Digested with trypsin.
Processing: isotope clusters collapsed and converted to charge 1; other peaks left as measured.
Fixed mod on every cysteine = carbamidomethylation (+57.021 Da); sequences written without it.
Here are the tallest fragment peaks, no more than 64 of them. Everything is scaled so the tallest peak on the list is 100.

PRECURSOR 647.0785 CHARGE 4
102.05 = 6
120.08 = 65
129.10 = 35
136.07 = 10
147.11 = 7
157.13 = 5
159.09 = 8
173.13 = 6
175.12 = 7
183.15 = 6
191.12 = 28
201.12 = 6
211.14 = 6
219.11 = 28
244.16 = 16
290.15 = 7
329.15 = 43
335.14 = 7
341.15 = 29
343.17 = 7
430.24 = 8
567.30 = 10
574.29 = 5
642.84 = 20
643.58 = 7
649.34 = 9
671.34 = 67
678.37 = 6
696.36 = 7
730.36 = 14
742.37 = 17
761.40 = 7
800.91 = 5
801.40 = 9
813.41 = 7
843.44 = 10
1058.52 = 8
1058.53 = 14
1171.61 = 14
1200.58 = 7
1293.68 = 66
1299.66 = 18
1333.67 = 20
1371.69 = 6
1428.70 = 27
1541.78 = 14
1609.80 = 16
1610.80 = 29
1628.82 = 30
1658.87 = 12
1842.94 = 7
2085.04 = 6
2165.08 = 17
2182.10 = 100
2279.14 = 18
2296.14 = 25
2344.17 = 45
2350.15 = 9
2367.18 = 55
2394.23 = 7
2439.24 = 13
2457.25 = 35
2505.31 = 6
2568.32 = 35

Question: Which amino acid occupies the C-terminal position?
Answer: R, that is, arginine.

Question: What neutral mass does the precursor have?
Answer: The calculation (m/z − 1.00728) × 4 returns 2584.285 Da.

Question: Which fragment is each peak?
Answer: [(175.12, "y1 +R"), (430.24, "y4 +SPA"), (567.30, "y5 +H"), (730.36, "y6 +Y"), (843.44, "y7 +L"), (1058.53, "y9 +SQ"), (1171.61, "y10 +L"), (642.84, "y11 2+ +L"), (678.37, "y12 2+ +A"), (800.91, "y14 2+ +NM"), (1842.94, "y16 +NK"), (2085.04, "y18 +NQ"), (2182.10, "y19 +P"), (2296.14, "y20 +N"), (2367.18, "y21 +A"), (813.41, "y22 3+ +A"), (219.11, "b2 +FA"), (290.15, "b3 +A"), (2165.08, "y19-NH3"), (2279.14, "y20-NH3"), (2350.15, "y21-NH3"), (191.12, "a2"), (120.08, "imm F"), (136.07, "imm Y"), (801.40, "y14 2+ M+1")]

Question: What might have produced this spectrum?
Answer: FAANPNQNKNMALLSQLYHSPAR
How sure: 0.99

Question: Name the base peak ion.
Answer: m/z 2182.10 is assigned as y19, that is, the last 19 residues (PNQNKNMALLSQLYHSPAR), charge 1+.

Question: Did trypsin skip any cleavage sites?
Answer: n = 1; after K9.

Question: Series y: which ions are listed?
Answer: y1, y4, y5, y6, y7, y9, y10, y11, y12, y14, y16, y18, y19, y20, y21 and y22.

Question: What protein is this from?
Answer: ELAV-like protein 1 (Elavl1, P70372, Mus musculus), residues 183 to 205.